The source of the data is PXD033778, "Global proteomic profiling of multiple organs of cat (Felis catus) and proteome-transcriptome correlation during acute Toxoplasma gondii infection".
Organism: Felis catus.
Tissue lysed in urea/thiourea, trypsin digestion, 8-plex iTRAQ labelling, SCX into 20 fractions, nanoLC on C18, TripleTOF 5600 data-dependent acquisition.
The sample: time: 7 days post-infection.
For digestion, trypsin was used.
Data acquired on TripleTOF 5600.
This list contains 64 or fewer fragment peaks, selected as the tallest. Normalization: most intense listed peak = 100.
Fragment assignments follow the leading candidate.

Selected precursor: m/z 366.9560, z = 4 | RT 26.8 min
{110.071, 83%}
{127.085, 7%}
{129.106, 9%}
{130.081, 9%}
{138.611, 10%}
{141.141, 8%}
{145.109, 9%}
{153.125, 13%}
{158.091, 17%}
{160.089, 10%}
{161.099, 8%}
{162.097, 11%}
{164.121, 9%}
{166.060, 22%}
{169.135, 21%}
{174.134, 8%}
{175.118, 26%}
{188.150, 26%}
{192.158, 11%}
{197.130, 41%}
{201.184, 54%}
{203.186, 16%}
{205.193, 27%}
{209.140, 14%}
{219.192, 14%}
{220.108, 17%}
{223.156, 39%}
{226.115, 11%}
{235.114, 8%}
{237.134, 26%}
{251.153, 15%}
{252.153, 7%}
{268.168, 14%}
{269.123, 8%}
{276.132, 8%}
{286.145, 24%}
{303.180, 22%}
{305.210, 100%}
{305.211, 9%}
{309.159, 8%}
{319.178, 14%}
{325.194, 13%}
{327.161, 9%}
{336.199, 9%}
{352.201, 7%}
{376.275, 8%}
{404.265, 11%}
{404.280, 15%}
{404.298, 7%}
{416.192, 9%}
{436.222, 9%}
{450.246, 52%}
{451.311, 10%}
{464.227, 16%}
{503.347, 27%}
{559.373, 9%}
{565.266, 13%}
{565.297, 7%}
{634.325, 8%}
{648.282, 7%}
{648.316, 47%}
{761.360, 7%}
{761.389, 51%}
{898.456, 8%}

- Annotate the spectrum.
  - 175.118: y1
- 303.180: y2
- 450.246: y3
- 565.266: y4
- 404.280: b1
- 503.347: b2
- 158.091: y1-NH3
- 286.145: y2-NH3
- 761.389: y6-CH4SO
- 898.456: y7-CH4SO
- 110.071: immonium H
- 305.211: cleaved tag

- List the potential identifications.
  (itraq8)-VVHIM(ox)DFQR
Est. probability: 0.99